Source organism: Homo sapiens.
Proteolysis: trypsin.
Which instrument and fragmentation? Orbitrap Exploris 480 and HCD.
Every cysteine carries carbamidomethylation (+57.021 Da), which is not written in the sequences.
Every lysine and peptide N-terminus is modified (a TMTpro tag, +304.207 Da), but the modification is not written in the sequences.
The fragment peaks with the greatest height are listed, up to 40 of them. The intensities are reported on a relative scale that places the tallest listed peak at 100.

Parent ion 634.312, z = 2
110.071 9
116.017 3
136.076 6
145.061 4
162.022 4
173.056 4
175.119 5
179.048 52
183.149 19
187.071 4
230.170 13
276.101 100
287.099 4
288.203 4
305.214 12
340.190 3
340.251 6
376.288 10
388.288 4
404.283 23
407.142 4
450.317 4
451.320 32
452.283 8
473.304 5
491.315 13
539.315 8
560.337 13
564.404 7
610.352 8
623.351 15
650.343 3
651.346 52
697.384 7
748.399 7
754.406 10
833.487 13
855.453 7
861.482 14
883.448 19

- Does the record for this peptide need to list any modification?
  No, none.

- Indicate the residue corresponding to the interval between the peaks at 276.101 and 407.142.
  The spacing comes out at 131.041. That corresponds to methionine (M), residue mass 131.040.

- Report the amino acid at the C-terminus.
  That is cysteine (C).

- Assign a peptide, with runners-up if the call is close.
  VSCPIMPC
P(correct): 0.99

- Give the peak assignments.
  {"179.048": "y1", "276.101": "y2", "407.142": "y3", "404.283": "b1", "491.315": "b2", "651.346": "b3", "748.399": "b4", "861.482": "b5", "473.304": "b2-H2O", "376.288": "a1", "623.351": "a3", "833.487": "a5", "305.214": "tag ion"}

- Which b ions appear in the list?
  b1, b2, b3, b4 and b5.

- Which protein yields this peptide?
  Thrombospondin-1 (THBS1, P07996), residues 351 to 358.